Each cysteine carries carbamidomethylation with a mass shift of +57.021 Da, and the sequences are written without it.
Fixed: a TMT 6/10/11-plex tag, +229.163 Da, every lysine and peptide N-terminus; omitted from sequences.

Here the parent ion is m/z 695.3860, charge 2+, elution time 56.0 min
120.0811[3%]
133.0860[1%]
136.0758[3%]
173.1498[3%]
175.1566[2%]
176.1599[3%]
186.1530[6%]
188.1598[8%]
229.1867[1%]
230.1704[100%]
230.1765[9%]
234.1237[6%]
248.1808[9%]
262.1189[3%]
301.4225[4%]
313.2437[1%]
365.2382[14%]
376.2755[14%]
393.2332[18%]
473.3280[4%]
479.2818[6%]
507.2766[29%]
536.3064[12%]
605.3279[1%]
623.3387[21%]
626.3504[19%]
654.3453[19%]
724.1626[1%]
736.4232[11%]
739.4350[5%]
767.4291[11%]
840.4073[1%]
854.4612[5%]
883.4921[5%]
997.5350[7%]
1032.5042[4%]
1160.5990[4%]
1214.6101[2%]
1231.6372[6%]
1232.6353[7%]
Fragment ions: 376.2755 is y1 | 536.3064 is y2 | 623.3387 is y3 | 736.4232 is y4 | 883.4921 is y5 | 997.5350 is y6 | 393.2332 is b1 | 507.2766 is b2 | 654.3453 is b3 | 767.4291 is b4 | 854.4612 is b5 | 605.3279 is y3-H2O | 365.2382 is a1 | 479.2818 is a2 | 626.3504 is a3 | 739.4350 is a4 | 234.1237 is internal NF-CO | 262.1189 is internal NF | 120.0811 is imm. F | 136.0758 is imm. Y | 230.1704 is cleaved tag
Ranked matches:
  YNFLSCK | 99%
Mods: only the fixed ones
Intensity explained: 80%
Bonds covered: 6 of 6
Protein: Palmitoyl thioesterase CPT1C (Cpt1c, Q8BGD5)
Residues: 779-785
Taxon: Mus musculus
Precursor neutral mass: 1388.757 Da
Order taken from the database: none

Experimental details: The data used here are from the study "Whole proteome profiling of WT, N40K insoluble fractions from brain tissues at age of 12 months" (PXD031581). The sample was taken from Mus musculus. Sample details: run type: fraction series; material: hippocampus; time: 12 months of age; extract: RIPA-insoluble fraction (8 M urea, 2% SDS); tmt mix: wild type and N40K transgenic; fraction: 32. Peptides were produced with trypsin as the protease. Peptides were fragmented with HCD and the spectra were recorded on Q Exactive HF.